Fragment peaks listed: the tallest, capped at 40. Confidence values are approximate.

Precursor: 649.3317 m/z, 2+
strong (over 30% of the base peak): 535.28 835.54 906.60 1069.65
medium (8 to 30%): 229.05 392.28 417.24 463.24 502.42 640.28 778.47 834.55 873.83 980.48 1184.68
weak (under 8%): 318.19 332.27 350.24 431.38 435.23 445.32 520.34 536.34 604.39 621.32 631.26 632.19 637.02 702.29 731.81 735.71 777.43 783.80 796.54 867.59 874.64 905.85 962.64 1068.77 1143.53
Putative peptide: IDYAGEFALYK[Label:13C(6)15N(2)], 99%
Mods: a heavy SILAC label on K11 | Formula: C56[13C]6H88N10[15N]2O18 | Theoretical neutral mass: 1296.6482 Da | Share of listed intensity explained: 81% | Source protein: 6-phosphogluconate dehydrogenase, decarboxylating (NWMN_2201, A0A0H3KID5) | Protein's organism: Staphylococcus aureus | Residues whose order the peaks leave open: E6-F7
Marked peaks: y7 (835.54), y9 (1069.65), y8 (906.60), y9++ (535.28), b3 (392.28), y10 (1184.68), y6 (778.47), b9 (980.48), precursor-H2O++ (640.28), b4 (463.24), y4 (502.42), b2 (229.05), y2 (318.19), b10 (1143.53), b8 (867.59), y3 (431.38), a4 (435.23), b4-H2O (445.32), a6 (621.32), b7 (796.54), b9-H2O (962.64), b5 (520.34)

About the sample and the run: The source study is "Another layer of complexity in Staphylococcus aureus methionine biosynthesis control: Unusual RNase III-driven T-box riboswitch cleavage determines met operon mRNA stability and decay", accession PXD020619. The material is from Staphylococcus aureus subsp. aureus str. Newman. Peptides were generated by digestion with trypsin. Which fragmentation method? CID. Fragment tolerance: 0.5 m/z.